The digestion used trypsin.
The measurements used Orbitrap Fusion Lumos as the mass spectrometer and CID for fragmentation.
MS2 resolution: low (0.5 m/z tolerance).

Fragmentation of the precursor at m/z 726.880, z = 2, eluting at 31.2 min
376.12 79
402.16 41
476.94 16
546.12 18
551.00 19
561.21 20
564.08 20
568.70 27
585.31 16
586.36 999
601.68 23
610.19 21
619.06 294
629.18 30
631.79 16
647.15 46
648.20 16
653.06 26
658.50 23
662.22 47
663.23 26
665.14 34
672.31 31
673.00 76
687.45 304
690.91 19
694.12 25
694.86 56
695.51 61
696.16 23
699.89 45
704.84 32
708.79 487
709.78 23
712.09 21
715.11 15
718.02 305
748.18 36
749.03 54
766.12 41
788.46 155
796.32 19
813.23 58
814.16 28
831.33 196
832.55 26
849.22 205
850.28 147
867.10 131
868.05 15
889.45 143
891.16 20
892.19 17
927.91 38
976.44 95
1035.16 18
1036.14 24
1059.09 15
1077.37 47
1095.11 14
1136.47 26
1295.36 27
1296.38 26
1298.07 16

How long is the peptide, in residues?
Peptide length = 11 residues.

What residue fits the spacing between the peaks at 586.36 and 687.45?
The spacing of 101.09 matches threonine (T), whose residue mass is 101.05.

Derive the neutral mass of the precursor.
Subtract 1.00728 from the m/z and multiply the result by 2: 1451.745 Da.

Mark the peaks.
y1 at 376.12 | b5 at 564.08 | y8²⁺ at 568.70 | y3 at 586.36 | y9²⁺ at 619.06 | b6-H2O at 647.15 | b6 at 665.14 | y4 at 687.45 | precursor-H2O²⁺ at 718.02 | b7-H2O at 748.18 | b7-NH3 at 749.03 | b7 at 766.12 | y5 at 788.46 | b8-H2O at 849.22 | b8 at 867.10 | b8 13C at 868.05 | y6 at 889.45 | y7 at 976.44 | b10 at 1077.37 | y8 at 1136.47

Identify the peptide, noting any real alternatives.
TNTC[Carbamidomethyl]STTTPLK[TMT6plex]
Conf.: 99%
Could also be: none

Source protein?
EP1 (Lypd8l, Q6YI28), residues 135 to 145.

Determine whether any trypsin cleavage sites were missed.
Zero.

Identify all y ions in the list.
y1, y3, y4, y5, y6, y7, y8 and y9.

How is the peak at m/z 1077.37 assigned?
The annotation at m/z 1077.37 is b10, which stands for the first 10 residues (TNTCSTTTPL), charge 1+.